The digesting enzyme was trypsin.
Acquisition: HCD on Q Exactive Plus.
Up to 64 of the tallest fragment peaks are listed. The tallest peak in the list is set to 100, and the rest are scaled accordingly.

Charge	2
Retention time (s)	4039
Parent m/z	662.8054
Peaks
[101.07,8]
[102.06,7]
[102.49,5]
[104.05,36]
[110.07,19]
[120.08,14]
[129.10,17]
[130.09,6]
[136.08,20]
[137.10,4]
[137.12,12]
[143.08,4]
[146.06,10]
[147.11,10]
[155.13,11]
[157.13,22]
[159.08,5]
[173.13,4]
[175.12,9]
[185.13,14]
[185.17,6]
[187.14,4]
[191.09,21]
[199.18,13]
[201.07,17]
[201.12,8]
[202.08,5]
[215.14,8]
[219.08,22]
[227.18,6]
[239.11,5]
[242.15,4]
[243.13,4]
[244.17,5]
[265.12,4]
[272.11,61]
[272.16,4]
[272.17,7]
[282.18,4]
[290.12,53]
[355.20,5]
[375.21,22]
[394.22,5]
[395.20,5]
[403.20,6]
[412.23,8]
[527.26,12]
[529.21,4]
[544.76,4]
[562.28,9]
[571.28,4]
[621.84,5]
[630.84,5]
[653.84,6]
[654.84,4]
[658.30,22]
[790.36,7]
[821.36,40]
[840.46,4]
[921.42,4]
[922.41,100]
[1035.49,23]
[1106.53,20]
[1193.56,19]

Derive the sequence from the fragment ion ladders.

Taking the precursor at m/z 662.8054 with its charge of 2+, we get a neutral mass of 1323.596 Da.

y series, C-terminal end first, starting from the mass of water plus a proton (19.018):
y1 155.13: +136.11 = K(+8.01)
y3 412.23: +257.10 = a gap that fits A + W, or E + Q (order open)
y4 527.26: +115.03 = D
y5 658.30: +131.04 = M
y6 821.36: +163.06 = Y
y7 922.41: +101.05 = T
y8 1035.49: +113.08 = L/I
y9 1106.53: +71.04 = A
y10 1193.56: +87.03 = S
Delta (MH+ - last y): 131.04 = M

From a start of one proton (1.007), the b ions read from the N-terminal end:
b2 219.08: +218.07 = a gap that fits A + M(+15.99), or M + S (order open)
b3 290.12: +71.04 = A
b4 403.20: +113.08 = L/I

From these steps alone: MSALTYMD[gap 257.10]K[Label:13C(6)15N(2)]. Leu and Ile weigh the same, so both are written L.

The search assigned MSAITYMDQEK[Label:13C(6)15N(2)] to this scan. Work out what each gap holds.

257.10 = QE (calculated 257.101)
The peptide's calculated mass is 1323.593 Da.

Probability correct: 0.99
Fragment ions:
ion	m/z
y1	155.13
y3	412.23
y4	527.26
y5	658.30
y6	821.36
y7	922.41
y8	1035.49
y9	1106.53
y10	1193.56
b2	219.08
b3	290.12
b4	403.20
y1-H2O	137.12
y3-H2O	394.22
y3-NH3	395.20
y9-H2O++	544.76
b2-H2O	201.07
b3-H2O	272.11
a2	191.09
a4	375.21
int AI-CO	157.13
int SA	159.08
int AI	185.13
int IT-CO	187.14
int IT	215.14
int TY	265.12
int SAI	272.16
imm. Q	101.07
imm. E	102.06
imm. M	104.05
imm. Y	136.08